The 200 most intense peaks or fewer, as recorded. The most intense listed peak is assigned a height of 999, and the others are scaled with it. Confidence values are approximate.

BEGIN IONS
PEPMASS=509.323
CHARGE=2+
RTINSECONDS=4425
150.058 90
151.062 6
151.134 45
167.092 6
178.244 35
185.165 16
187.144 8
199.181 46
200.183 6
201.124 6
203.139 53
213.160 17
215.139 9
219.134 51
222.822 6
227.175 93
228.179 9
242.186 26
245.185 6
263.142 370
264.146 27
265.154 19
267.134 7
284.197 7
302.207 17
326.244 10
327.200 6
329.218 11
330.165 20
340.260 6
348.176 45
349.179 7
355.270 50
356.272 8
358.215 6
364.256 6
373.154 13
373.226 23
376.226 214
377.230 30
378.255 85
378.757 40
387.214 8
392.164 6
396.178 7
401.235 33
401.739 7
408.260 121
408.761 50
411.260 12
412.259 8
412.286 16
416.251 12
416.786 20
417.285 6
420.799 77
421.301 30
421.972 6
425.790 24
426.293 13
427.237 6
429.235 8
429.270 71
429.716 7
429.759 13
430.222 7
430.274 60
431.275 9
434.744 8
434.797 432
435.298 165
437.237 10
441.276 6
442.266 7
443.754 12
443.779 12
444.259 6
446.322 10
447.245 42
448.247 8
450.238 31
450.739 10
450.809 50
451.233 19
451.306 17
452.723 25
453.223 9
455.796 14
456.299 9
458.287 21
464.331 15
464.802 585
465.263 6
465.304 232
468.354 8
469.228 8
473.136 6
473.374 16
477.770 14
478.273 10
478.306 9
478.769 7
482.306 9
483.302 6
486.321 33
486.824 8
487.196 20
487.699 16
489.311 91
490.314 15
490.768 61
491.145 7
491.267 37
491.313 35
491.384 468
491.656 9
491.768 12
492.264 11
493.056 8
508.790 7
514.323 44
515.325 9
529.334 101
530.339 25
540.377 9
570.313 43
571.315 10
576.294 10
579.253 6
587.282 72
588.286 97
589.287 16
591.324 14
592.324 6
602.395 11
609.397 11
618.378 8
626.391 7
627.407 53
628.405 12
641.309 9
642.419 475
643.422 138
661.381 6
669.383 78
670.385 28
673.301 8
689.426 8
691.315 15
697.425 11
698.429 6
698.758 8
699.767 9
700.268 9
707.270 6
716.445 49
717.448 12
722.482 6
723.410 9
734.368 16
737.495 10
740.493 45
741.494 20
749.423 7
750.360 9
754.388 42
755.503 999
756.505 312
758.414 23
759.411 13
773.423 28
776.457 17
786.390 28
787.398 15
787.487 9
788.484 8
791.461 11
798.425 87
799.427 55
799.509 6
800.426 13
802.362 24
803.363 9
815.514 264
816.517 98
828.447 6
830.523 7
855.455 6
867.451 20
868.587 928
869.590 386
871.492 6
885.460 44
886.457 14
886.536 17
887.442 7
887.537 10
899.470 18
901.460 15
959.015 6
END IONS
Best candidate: KLSSLIILM (prob. 0.99)
Mods: none
Chemical formula: C47H88N10O12S
Calculated mass: 1016.6304 Da
Protein match: Serpin H1 (SERPINH1, P50454)
Residues: 263-271
Neutral mass: 1016.631 Da
Assigned peaks: 150.058 y1, 151.062 y1 13C, 199.181 int(LI-CO), 200.183 int(LI-CO) 13C, 201.124 int(LS), 227.175 int(LI), 228.179 int(LI) 13C, 242.186 b2, 263.142 y2, 264.146 y2 13C, 329.218 b3, 340.260 int(LII), 358.215 y3-H2O, 376.226 y3, 377.230 y3 13C, 378.255 b7++, 378.757 b7++ 13C, 416.251 b4, 425.790 b8-H2O++, 426.293 b8-H2O++ 13C, 434.797 b8++, 435.298 b8++ 13C, 489.311 y4, 490.314 y4 13C, 529.334 b5, 530.339 b5 13C, 602.395 y5, 642.419 b6, 643.422 b6 13C, 689.426 y6, 737.495 b7-H2O, 755.503 b7, 756.505 b7 13C, 776.457 y7, 868.587 b8, 869.590 b8 13C
Probable co-eluting peptide: VLIDEVESL (2+), giving 213.160 b2, 219.134 y2, 326.244 b3, 348.176 y3, 447.245 y4, 570.313 b5, 669.383 b6, 691.315 y6, 798.425 b7, 885.460 b8

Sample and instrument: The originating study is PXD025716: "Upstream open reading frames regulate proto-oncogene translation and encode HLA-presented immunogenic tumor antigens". Sample origin: Homo sapiens. Experimental condition: material: CD34-enriched hematopoietic progenitor cells from mobilized blood; clinical group: benign (no hematological malignancy); extract: HLA class I peptides (W6/32 immunoaffinity); method: nano-LC-MS/MS, Orbitrap Fusion Lumos, CID, positive. The peptides were measured without protease digestion. Frag. method: CID.